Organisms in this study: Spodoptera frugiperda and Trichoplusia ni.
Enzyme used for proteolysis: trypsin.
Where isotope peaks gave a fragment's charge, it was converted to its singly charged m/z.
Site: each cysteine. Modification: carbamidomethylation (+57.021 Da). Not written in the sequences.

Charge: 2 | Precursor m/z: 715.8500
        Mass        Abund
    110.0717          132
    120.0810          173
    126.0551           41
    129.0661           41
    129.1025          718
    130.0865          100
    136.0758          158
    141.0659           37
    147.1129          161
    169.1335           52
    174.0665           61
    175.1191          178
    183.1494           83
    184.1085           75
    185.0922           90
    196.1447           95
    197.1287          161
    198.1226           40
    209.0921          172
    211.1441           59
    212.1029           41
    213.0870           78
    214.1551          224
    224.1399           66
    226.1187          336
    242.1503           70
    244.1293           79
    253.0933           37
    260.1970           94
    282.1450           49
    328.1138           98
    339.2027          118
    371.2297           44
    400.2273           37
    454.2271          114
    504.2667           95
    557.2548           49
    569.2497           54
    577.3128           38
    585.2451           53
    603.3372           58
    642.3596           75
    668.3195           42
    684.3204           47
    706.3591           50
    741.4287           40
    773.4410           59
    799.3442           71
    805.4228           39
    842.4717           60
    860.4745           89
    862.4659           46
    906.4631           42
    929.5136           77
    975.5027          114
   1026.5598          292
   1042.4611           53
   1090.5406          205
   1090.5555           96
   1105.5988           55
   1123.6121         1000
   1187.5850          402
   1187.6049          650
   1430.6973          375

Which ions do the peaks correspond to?
147.1129 -> y1; 260.1970 -> y2; 504.2667 -> y4; 603.3372 -> y5; 773.4410 -> y7; 860.4745 -> y8; 975.5027 -> y9; 1187.5850 -> y11; 244.1293 -> b2; 1042.4611 -> b10; 129.1025 -> y1-H2O; 130.0865 -> y1-NH3; 371.2297 -> y3-H2O; 842.4717 -> y8-H2O; 226.1187 -> b2-H2O; 1430.6973 -> precursor; 328.1138 -> PDD internal

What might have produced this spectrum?
DKPDDSGLVDELK 90%

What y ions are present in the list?
y1, y2, y4, y5, y7, y8, y9 and y11.

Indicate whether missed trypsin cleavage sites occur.
No, none.

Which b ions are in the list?
b2 and b10.